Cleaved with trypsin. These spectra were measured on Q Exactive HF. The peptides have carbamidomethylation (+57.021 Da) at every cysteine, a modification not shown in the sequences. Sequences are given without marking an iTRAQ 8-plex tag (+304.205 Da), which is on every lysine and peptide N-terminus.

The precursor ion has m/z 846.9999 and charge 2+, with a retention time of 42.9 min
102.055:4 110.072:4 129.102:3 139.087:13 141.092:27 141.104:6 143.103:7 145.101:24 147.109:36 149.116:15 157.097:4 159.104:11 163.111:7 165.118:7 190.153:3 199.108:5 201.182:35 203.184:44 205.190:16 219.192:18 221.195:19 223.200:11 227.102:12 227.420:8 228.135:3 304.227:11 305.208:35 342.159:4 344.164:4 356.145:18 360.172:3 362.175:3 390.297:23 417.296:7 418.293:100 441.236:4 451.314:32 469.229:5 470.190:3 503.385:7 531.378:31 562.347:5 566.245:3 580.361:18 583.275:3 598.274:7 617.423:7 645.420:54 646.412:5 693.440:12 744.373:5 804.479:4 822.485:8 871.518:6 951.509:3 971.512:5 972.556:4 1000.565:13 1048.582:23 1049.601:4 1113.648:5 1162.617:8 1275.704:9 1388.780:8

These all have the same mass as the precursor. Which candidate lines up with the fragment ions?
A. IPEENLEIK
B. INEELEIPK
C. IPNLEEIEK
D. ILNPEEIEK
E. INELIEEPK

Candidate D.

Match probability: 0.99
Fragment ions:
  102.055 immonium E
  199.108 int(PE-CO)
  227.102 int(PE)
  228.135 int(LN)
  356.145 int(PEE)
  390.297 a1
  418.293 b1
  451.314 y1
  469.229 int(PEEI)
  503.385 a2
  531.378 b2
  562.347 y2-H2O
  580.361 y2
  617.423 a3
  645.420 b3
  693.440 y3
  804.479 y4-H2O
  822.485 y4
  871.518 b5
  972.556 a6
  1000.565 b6
  1048.582 y6
  1113.648 b7
  1162.617 y7
  1275.704 y8